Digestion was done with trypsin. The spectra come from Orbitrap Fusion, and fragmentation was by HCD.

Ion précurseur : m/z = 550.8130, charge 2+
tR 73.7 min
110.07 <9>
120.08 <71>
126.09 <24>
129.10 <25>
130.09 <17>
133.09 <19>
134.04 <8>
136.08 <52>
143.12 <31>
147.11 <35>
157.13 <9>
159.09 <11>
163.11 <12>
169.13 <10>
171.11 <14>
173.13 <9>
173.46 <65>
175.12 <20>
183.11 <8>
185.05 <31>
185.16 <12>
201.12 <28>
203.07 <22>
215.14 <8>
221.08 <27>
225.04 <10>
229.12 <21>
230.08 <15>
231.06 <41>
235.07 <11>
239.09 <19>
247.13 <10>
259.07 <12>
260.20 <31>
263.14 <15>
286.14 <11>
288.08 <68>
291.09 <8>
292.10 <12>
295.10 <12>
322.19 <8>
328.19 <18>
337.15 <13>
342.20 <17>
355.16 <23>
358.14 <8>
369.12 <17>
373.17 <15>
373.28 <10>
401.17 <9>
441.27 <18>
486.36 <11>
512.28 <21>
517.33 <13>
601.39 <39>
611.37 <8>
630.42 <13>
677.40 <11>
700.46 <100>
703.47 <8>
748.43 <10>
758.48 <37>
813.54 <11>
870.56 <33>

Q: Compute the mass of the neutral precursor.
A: It is 1099.611 Da, since (m/z − 1.00728) × 2 gives that value.

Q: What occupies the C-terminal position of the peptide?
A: Lysine (K)

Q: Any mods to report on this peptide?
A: Modifications to report: none.

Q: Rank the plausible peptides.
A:
- DDGLVDLLIK | 99%

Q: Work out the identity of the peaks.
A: 129.10 y1-H2O; 130.09 y1-NH3; 147.11 y1; 203.07 a2; 231.06 b2; 260.20 y2; 286.14 int DGL; 288.08 b3; 328.19 int LVD; 342.20 int DLL; 373.17 a4; 373.28 y3; 401.17 b4; 441.27 int LVDL; 486.36 y4; 601.39 y5; 700.46 y6; 813.54 y7; 870.56 y8